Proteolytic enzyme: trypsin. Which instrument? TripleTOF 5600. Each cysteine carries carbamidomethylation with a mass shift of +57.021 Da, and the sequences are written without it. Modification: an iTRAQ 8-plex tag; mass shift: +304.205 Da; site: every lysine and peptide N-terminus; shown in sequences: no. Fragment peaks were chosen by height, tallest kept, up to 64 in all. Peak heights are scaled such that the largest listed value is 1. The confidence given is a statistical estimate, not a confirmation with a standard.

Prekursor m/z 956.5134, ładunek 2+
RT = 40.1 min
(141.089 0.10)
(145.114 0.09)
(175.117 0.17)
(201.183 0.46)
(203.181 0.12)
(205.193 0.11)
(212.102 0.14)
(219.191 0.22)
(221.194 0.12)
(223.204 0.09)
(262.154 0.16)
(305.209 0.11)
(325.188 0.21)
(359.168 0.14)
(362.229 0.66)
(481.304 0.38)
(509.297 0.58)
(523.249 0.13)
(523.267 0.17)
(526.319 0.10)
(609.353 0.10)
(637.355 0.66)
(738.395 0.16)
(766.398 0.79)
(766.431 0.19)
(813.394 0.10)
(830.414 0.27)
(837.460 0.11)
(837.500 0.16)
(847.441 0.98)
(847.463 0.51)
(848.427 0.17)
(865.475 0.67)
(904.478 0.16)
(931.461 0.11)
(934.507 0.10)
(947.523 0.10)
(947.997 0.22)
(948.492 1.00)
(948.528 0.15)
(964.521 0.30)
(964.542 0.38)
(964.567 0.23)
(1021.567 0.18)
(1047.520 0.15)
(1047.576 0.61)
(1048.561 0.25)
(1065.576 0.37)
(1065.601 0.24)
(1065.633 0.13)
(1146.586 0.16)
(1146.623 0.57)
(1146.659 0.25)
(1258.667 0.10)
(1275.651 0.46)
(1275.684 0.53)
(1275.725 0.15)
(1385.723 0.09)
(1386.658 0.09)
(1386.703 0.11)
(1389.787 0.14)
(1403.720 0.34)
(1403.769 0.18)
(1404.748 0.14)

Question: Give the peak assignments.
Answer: 175.117: y1 +R; 262.154: y2 +S; 523.267: y4 +FN; 847.441: y7 +PNI; 948.492: y8 +T; 1047.576: y9 +V; 1146.623: y10 +V; 1275.684: y11 +E; 1403.720: y12 +Q; 362.229: b1 +G; 509.297: b2 +F; 637.355: b3 +Q; 766.398: b4 +E; 865.475: b5 +V; 964.542: b6 +V; 1065.576: b7 +T; 1389.787: b10 +PNI; 359.168: y3-NH3; 830.414: y7-NH3; 931.461: y8-NH3; 1385.723: y12-H2O; 1386.703: y12-NH3; 847.463: b5-H2O; 1048.561: b7-NH3; 1258.667: b9-H2O; 481.304: a2; 947.523: precursor-H2O^2+; 947.997: precursor-NH3^2+; 212.102: internal-PN; 325.188: internal-PNI

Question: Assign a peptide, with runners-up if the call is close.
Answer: GFQEVVTPNIFNSR
Certainty: 99%

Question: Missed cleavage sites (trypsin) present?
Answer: It has none.

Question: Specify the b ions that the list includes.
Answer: b1, b2, b3, b4, b5, b6, b7 and b10.